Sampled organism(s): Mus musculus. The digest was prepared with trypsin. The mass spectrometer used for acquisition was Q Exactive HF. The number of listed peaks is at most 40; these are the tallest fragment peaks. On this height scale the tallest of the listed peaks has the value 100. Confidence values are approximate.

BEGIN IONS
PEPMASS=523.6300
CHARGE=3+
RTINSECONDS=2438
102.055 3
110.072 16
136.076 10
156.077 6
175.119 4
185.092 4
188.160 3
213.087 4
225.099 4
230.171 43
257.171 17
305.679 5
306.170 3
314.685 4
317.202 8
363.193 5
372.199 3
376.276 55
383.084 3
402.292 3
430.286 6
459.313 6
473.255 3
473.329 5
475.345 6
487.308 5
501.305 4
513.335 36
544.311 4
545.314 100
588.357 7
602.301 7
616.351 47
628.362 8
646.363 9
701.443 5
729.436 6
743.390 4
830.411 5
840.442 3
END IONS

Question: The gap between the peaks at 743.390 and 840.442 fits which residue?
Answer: A residue mass of 97.053, that of proline (P), matches the observed gap of 97.052.

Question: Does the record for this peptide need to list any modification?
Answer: Yes. To be listed: a TMT 6/10/11-plex tag on the N-terminus, deamidation on N8 and a TMT 6/10/11-plex tag on K10.

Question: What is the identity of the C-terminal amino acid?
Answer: K (lysine).

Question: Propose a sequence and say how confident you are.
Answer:
- (tmt)-SLDAIPDN(deam)HK(tmt): 99%

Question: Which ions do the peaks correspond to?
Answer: 110.072: imm. H, 185.092: internal PD-CO, 213.087: internal PD, 230.171: whole tag, 257.171: y2++, 306.170: y3-NH3++, 314.685: y3++, 317.202: b1, 363.193: y4-H2O++, 372.199: y4++, 376.276: y1, 402.292: a2, 430.286: b2, 513.335: y2, 545.314: b3, 588.357: a4, 616.351: b4, 628.362: y3, 701.443: a5, 729.436: b5, 743.390: y4, 840.442: y5

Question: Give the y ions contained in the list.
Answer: y1, y2, y3, y4 and y5.

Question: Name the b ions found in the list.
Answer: b1, b2, b3, b4 and b5.